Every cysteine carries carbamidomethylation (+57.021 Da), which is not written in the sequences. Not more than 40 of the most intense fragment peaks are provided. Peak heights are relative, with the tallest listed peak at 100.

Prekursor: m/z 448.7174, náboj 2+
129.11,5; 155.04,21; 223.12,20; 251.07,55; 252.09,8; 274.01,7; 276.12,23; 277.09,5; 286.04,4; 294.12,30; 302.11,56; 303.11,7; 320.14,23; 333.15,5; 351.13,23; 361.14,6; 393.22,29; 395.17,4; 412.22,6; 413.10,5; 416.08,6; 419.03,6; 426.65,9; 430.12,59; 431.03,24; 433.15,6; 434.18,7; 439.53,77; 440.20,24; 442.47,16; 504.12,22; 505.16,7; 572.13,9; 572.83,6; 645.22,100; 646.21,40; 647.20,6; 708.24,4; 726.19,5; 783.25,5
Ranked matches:
1) LGDW[Dioxidation]FAR (0.50)
2) anything else (0.50)
Peak labels: 439.53: p-H2O++, 393.22: y3, 504.12: b4, 505.16: b4 isotope, 726.19: y5, 783.25: y6, 286.04: b3, 708.24: y5-H2O

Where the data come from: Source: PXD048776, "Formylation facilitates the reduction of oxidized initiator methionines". The sample material stems from Escherichia coli. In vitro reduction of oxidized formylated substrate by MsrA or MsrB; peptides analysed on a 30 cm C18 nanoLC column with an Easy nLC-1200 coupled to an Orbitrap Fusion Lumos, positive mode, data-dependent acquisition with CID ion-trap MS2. Sample conditions: method: C18 nanoLC, Orbitrap Fusion Lumos, positive mode, DDA CID. Digest: trypsin. Fragmentation used: CID. The fragment scans are low resolution (about ±0.5 m/z).